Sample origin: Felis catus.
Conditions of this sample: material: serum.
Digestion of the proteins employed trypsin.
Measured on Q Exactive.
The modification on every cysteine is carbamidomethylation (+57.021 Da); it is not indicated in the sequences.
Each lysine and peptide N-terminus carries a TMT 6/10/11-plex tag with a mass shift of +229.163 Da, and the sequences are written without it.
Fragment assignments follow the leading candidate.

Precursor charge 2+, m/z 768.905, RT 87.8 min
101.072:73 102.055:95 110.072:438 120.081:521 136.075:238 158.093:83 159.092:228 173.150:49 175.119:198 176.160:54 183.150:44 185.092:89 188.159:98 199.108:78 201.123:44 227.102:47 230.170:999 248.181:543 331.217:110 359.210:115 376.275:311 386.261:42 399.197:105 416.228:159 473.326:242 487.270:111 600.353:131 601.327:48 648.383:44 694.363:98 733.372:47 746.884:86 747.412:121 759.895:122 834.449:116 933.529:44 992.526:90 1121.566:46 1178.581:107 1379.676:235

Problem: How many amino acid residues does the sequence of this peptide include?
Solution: Length: 12 residues.

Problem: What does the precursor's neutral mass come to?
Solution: Taking the proton mass 1.00728 off the m/z and then multiplying by 2 gives 1535.795 Da.

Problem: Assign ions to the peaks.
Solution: y1 at 175.119; y11 at 1178.581; b1 at 359.210; b2 at 416.228; b3 at 487.270; b4 at 600.353; b5 at 747.412; b6 at 834.449; b8 at 1121.566; y1-17 at 158.093; y4-17 at 399.197; a1 at 331.217; precursor-18^2+ at 759.895; imm E at 102.055; imm F at 120.081; imm W at 159.092; cleaved tag at 230.170

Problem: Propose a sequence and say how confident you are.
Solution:
1. EGALFSWTPSGR | 99%

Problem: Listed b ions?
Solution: b1, b2, b3, b4, b5, b6 and b8.

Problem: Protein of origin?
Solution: IgA constant region (A0A291NGS7), residues 185 to 196 (other genes whose proteins hold it: 10).

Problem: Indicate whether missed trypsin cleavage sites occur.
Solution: No.

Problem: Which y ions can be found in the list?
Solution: y1 and y11.